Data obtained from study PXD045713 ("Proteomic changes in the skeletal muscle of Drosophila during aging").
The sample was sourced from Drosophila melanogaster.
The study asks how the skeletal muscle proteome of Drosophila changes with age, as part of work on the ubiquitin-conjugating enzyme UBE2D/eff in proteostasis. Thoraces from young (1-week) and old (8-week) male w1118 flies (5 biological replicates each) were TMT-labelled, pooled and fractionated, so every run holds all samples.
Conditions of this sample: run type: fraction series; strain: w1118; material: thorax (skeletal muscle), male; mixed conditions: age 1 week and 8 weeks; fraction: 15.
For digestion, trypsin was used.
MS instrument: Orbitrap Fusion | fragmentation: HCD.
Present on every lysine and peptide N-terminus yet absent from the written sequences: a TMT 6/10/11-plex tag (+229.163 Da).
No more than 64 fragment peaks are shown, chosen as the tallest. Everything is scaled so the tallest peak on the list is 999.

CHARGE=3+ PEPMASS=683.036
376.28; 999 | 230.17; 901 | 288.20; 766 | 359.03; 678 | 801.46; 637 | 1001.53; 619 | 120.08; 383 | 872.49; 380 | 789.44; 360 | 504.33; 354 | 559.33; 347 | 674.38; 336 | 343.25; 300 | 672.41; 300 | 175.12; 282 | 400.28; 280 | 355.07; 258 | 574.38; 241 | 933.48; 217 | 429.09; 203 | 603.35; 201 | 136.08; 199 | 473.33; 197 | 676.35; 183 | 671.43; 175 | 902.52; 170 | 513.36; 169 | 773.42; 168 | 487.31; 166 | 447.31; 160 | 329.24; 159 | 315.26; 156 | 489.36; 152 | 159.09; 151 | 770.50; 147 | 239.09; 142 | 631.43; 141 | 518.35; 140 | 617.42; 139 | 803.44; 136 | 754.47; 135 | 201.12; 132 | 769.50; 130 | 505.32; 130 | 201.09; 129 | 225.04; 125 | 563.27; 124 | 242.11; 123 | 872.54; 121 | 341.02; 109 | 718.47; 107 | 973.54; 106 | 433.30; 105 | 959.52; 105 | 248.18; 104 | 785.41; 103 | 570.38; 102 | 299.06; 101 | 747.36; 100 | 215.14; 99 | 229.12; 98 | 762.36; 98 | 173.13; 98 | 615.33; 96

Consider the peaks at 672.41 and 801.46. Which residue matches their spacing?
For a gap of 129.05, the match is glutamate (E), with residue mass 129.04.

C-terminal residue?
Arginine (R)

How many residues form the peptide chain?
Residue count: 16.

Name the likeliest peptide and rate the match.
ISELEAELMQASIDLR
Certainty: 99%

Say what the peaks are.
175.12: y1, 288.20: y2, 603.35: y5, 674.38: y6, 933.48: y8, 343.25: b1, 559.33: b3, 672.41: b4, 801.46: b5, 872.49: b6, 1001.53: b7, 785.41: y7-NH3, 315.26: a1, 973.54: a7, 230.17: intact tag